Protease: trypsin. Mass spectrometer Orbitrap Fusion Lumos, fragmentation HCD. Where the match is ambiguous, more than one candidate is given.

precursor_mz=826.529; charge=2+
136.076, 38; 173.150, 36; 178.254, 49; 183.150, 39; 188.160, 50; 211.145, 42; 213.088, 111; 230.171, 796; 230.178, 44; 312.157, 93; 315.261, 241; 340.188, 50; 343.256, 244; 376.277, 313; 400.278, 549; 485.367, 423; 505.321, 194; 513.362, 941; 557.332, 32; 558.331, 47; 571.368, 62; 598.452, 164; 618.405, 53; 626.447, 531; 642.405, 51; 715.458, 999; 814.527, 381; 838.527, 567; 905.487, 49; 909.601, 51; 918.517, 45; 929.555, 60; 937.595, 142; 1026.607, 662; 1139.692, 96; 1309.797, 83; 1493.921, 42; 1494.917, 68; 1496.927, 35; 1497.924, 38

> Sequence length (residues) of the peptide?
Length: 11 residues.

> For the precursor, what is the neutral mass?
1651.043 Da. Working: subtract the proton mass 1.00728 from the m/z, then multiply by 2.

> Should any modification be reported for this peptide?
Yes. To report: a TMT 6/10/11-plex tag on the N-terminus and a TMT 6/10/11-plex tag on K11.

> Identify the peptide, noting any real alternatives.
(+229.16)-IGLLPDVPLEK(+229.16)
P(correct): 99%

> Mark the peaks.
| m/z | ion |
|---|---|
| 183.150 | internal LP-CO |
| 211.145 | internal LP |
| 213.088 | internal PD |
| 230.171 | intact tag |
| 312.157 | internal PDV |
| 315.261 | a_1 |
| 340.188 | internal PLE |
| 343.256 | b_1 |
| 376.277 | y_1 |
| 400.278 | b_2 |
| 485.367 | a_3 |
| 505.321 | y_2 |
| 513.362 | b_3 |
| 598.452 | a_4 |
| 618.405 | y_3 |
| 626.447 | b_4 |
| 715.458 | y_4 |
| 814.527 | y_5 |
| 838.527 | b_6 |
| 909.601 | a_7 |
| 929.555 | y_6 |
| 937.595 | b_7 |
| 1026.607 | y_7 |
| 1139.692 | y_8 |
| 1309.797 | y_10 |

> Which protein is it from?
Ferredoxin (Dhaf_3310, B8G2H8), residues 543 to 553.

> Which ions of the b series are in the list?
b1, b2, b3, b4, b6 and b7.

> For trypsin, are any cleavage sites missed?
Missed cleavages: none.

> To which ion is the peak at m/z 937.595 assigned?
That's b_7 at m/z 937.595, in other words the first 7 residues (IGLLPDV), charge 1+.